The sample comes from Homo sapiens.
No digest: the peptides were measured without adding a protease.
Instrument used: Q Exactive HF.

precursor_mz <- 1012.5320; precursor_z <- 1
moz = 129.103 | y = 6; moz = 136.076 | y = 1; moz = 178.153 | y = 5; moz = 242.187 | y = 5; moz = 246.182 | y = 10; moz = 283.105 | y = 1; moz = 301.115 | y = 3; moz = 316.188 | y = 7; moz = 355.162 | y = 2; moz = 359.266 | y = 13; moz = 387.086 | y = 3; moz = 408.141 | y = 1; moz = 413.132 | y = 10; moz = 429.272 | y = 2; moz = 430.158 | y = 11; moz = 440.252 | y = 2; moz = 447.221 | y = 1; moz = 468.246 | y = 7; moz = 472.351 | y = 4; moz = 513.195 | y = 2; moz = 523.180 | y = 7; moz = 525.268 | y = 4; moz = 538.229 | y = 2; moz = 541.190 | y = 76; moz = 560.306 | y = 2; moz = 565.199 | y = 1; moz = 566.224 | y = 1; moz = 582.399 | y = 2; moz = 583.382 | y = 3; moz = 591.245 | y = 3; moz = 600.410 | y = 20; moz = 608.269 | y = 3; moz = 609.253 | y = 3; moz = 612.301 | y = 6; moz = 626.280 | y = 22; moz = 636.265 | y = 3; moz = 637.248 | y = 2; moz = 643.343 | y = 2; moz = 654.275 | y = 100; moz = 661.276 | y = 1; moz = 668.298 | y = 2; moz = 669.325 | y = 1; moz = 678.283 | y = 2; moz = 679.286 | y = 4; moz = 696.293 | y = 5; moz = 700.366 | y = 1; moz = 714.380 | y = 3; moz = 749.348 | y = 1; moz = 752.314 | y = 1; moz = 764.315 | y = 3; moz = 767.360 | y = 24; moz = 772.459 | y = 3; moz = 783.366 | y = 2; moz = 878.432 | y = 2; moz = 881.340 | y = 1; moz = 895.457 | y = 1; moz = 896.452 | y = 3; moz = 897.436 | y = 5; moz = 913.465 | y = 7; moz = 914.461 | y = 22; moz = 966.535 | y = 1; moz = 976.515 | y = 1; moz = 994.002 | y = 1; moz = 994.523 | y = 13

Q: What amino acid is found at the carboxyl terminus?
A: V, that is, valine.

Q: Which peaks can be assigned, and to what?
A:
b(6): 654.28
b(5): 541.19
b(7): 767.36
a(6): 626.28
y(5): 600.41
y(3): 359.27
parent-H2O: 994.52
internal-EGDQ: 430.16
y(2): 246.18
b(4): 413.13
b(5)-H2O: 523.18
internal-LK: 242.19
y(4): 472.35
b(6)-H2O: 636.27
y(7): 772.46
internal-GDQ: 301.12
y(5)-NH3: 583.38
b(6)-NH3: 637.25
a(5): 513.20
b(8)-NH3: 878.43
b(8): 895.46
b(7)-H2O: 749.35

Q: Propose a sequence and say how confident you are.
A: [Gln->pyro-Glu]-QEGDQILKV
How sure: very strong
Alternatives: -

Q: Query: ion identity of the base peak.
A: m/z 654.275 represents b(6), namely the first 6 residues (QEGDQI), charge 1+.